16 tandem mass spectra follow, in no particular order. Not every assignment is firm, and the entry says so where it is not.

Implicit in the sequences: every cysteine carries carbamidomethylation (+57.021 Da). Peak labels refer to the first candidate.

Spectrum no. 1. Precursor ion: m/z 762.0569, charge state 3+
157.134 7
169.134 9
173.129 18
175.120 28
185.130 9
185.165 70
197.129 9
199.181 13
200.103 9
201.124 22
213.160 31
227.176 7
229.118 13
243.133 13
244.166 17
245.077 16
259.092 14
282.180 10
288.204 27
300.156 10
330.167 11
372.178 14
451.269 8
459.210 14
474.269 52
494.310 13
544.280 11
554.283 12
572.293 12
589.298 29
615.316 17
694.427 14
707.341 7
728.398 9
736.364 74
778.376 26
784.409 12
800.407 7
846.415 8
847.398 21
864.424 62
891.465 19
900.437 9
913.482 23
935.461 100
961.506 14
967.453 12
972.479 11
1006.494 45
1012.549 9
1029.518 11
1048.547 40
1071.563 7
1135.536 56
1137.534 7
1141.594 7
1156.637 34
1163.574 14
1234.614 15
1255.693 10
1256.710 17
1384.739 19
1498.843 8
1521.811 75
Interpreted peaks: none
Rank 1: no reliable match

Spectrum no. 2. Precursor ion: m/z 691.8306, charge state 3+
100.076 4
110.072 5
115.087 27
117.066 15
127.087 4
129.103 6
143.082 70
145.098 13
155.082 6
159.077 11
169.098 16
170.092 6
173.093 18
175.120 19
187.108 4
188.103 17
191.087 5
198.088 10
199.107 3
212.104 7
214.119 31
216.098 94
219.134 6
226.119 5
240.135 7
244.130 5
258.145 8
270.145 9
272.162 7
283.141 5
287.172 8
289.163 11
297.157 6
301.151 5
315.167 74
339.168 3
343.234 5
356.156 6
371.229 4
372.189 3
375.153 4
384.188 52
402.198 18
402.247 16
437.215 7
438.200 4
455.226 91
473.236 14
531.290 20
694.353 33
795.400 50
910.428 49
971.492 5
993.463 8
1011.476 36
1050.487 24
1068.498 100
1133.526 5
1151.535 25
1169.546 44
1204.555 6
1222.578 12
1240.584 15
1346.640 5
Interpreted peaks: none
Rank 1: unassigned

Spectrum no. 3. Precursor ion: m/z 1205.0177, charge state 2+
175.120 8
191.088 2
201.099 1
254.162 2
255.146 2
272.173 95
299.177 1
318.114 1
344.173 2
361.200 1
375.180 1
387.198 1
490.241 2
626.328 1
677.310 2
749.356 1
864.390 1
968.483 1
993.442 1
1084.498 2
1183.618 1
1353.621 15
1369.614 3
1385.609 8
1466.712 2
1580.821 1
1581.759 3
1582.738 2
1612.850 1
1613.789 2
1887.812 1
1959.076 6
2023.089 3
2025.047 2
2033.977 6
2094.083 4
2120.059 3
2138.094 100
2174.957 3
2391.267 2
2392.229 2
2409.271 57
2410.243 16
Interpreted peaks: none
Rank 1: no confident match

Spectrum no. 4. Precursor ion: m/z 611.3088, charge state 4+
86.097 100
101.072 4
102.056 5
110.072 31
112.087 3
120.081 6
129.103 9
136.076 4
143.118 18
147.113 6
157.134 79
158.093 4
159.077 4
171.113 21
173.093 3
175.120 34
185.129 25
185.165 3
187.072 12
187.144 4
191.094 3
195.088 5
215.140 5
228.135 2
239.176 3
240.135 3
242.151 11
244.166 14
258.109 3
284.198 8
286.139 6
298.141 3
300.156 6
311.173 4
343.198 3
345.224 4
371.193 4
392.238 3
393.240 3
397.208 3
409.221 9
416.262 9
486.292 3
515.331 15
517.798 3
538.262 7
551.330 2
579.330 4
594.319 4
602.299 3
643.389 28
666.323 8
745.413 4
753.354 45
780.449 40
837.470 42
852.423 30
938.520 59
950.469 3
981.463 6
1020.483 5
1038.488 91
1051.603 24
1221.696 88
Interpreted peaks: none
Rank 1: no reliable match

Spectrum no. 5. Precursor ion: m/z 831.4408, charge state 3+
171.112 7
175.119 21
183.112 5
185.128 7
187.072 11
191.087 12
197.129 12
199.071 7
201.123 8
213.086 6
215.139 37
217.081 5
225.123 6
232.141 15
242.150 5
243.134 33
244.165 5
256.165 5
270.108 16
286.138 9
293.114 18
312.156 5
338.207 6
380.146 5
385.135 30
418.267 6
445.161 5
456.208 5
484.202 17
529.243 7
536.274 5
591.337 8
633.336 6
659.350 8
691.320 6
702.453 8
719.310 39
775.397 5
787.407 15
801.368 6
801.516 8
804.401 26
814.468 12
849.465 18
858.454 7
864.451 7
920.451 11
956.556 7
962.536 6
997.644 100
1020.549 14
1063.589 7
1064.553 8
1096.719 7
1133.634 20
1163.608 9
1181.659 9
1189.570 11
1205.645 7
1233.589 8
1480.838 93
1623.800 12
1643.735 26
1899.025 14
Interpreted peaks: none
Rank 1: unassigned

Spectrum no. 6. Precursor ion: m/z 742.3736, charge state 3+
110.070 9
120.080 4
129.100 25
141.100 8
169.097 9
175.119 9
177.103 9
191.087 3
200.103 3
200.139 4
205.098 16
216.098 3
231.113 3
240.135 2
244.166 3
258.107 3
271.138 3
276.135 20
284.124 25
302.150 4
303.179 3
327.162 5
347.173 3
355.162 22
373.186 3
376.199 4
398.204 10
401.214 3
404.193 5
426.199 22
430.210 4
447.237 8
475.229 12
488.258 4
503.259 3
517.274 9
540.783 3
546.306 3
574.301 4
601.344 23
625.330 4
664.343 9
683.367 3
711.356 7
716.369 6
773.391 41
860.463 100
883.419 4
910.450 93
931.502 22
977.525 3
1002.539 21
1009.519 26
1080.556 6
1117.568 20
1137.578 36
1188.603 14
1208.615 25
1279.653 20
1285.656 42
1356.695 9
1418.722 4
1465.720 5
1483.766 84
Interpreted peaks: none
Rank 1: no reliable match

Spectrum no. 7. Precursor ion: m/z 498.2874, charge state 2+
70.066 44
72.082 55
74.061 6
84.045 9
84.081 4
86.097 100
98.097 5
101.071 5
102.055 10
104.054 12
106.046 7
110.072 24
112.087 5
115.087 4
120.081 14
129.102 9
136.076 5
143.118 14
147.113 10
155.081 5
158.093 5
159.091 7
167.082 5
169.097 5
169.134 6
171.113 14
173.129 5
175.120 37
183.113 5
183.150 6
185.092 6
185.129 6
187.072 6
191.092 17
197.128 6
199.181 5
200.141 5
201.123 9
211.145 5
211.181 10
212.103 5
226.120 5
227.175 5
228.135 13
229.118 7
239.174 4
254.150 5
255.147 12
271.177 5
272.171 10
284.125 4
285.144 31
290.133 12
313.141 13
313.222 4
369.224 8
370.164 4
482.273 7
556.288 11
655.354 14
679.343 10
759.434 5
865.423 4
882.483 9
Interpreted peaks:
175.120 → y1 +R
556.288 → y4 +FSF
655.354 → y5 +V
882.483 → y8 +GGL
171.113 → b2 +LG
228.135 → b3 +G
158.093 → y1-NH3
143.118 → a2
200.141 → a3
72.082 → V immonium
86.097 → L/I immonium
112.087 → R-NH3 immonium
120.081 → F immonium
Rank 1: LGGLVFSFR 85%
Bonds covered: 6 of 8

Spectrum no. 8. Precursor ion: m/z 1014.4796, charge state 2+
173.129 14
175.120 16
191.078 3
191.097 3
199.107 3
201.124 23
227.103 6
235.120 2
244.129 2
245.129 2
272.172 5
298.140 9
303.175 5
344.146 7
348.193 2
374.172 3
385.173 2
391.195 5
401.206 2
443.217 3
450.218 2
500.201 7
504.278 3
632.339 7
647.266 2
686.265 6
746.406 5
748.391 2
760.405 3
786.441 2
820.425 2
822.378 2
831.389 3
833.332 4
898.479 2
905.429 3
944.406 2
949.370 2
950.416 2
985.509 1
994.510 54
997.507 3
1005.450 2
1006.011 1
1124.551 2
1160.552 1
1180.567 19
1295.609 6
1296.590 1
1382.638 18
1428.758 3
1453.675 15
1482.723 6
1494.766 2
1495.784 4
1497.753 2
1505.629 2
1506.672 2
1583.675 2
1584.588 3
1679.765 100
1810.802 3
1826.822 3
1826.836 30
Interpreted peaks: none
Rank 1: unidentified

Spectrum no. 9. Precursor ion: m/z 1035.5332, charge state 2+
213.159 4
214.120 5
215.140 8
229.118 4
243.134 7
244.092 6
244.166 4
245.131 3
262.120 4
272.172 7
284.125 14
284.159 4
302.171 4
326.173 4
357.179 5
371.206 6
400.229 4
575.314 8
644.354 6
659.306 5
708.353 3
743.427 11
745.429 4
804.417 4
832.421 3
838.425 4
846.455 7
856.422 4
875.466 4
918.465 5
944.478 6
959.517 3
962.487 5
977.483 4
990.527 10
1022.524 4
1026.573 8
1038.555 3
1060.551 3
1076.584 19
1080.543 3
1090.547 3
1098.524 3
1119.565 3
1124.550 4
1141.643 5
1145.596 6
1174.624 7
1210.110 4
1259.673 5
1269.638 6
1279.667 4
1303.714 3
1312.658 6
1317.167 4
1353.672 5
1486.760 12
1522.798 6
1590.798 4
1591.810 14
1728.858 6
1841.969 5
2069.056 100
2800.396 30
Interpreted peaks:
272.172 → y2 +PR
1728.858 → y19
1841.969 → y20 +L
229.118 → b2 +ID
1269.638 → b13
Rank 1: IDLSGPDGTAVSRATAAGSAPR 60%

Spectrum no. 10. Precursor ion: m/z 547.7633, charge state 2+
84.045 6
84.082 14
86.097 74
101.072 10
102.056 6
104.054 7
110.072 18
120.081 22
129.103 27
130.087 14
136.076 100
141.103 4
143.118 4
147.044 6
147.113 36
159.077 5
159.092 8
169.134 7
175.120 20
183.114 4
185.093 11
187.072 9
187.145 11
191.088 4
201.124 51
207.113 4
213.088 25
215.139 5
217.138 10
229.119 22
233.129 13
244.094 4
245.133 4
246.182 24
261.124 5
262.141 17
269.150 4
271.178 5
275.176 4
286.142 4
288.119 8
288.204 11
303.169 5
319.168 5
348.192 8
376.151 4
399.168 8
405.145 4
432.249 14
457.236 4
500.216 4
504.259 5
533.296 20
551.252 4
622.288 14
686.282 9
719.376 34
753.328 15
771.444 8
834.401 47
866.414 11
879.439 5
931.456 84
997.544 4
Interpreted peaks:
147.113 → y1 +K
246.182 → y2 +V
432.249 → y4 +GE
533.296 → y5 +T
719.376 → y6 +W
834.401 → y7 +D
931.456 → y8 +P
261.124 → b2 +YP
376.151 → b3 +D
129.103 → y1-H2O
130.087 → y1-NH3
233.129 → a2
159.077 → int(TG)
185.093 → int(PD-CO)
187.072 → int(GE)
201.124 → int(EV-CO)
213.088 → int(PD)
229.119 → int(EV)
286.142 → int(GEV)
288.119 → int(TGE)
399.168 → int(PDW)
500.216 → int(PDWT)
686.282 → int(PDWTGE)
84.045 → E-H2O immonium
84.082 → K-NH3 immonium
102.056 → E immonium
136.076 → Y immonium
159.092 → W immonium
Rank 1: YPDWTGEVK 95%
Bonds covered: 7 of 8

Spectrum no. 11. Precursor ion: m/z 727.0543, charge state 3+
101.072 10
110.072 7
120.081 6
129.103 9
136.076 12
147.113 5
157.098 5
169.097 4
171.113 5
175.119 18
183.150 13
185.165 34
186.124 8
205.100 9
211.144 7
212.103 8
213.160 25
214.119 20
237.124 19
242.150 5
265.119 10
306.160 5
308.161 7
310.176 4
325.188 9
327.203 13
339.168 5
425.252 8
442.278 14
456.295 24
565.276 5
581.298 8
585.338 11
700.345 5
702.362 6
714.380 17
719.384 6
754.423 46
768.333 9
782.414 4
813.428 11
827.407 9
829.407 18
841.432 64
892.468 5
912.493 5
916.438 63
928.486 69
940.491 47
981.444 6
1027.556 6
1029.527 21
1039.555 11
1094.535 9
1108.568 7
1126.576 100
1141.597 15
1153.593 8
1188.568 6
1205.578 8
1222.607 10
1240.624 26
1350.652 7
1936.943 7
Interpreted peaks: none
Rank 1: unknown

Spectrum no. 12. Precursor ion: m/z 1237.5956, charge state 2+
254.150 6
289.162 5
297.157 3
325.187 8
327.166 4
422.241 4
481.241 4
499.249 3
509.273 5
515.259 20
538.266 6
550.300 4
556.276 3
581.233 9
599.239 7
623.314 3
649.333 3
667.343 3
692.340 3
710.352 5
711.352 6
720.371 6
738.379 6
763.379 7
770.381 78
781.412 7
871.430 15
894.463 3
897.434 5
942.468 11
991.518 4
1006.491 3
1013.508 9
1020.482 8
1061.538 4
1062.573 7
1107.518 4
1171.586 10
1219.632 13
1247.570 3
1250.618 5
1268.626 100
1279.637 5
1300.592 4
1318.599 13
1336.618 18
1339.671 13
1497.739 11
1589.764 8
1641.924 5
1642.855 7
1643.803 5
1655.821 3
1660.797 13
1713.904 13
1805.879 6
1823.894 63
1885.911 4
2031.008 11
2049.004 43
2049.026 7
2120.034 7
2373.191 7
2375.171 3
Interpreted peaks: none
Rank 1: no peptide assigned

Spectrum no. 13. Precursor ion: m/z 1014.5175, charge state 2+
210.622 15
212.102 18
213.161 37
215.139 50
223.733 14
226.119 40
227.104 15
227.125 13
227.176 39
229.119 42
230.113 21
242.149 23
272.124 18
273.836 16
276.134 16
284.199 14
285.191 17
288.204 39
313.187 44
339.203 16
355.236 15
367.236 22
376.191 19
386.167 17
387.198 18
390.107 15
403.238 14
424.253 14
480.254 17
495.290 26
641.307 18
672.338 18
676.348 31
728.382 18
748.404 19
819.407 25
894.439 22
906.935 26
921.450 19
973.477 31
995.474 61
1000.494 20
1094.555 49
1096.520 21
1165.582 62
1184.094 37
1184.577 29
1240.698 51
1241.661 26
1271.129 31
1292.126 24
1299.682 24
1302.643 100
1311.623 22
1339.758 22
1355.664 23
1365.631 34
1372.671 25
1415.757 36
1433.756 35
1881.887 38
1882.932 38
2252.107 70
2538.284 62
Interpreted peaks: none
Rank 1: not identified

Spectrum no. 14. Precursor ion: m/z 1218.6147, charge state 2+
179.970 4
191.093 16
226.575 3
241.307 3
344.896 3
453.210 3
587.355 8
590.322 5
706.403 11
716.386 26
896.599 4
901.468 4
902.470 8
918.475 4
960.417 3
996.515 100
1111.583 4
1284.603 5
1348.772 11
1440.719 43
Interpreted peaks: none
Rank 1: no reliable match

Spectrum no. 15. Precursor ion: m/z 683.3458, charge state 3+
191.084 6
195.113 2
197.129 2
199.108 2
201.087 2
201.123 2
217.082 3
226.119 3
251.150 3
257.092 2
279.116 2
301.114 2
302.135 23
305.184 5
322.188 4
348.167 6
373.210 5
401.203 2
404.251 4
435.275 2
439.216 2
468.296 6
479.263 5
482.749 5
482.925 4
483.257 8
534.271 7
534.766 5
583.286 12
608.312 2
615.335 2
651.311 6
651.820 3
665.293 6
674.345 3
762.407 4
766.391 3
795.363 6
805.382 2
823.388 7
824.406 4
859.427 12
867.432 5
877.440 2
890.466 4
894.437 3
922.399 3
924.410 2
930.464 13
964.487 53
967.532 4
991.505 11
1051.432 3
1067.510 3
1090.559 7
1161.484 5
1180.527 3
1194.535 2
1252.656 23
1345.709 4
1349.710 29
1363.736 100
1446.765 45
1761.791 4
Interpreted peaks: none
Rank 1: unknown

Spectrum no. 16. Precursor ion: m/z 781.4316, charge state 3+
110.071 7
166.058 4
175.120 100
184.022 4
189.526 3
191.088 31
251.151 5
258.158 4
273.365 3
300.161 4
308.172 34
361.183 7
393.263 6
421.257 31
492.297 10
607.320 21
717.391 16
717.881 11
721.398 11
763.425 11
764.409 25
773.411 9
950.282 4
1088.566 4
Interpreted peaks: none
Rank 1: unidentified

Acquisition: The specimen is from Streptomyces rimosus subsp. rimosus. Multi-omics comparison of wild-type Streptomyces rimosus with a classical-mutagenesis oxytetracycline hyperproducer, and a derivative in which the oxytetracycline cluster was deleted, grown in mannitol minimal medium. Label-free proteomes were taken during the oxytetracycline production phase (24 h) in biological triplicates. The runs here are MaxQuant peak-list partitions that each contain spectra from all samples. Glass-bead lysis in ammonium bicarbonate, trifluoroethanol, DTT/iodoacetamide, trypsin digestion, SepPak cleanup; nanoLC C18 67 min gradient on Q Exactive Plus, data-dependent top 10 HCD; MaxQuant label-free quantification. Peptides were generated by digestion with trypsin. Fragment m/z values are singly charged equivalents where a charge could be assigned, and as recorded otherwise.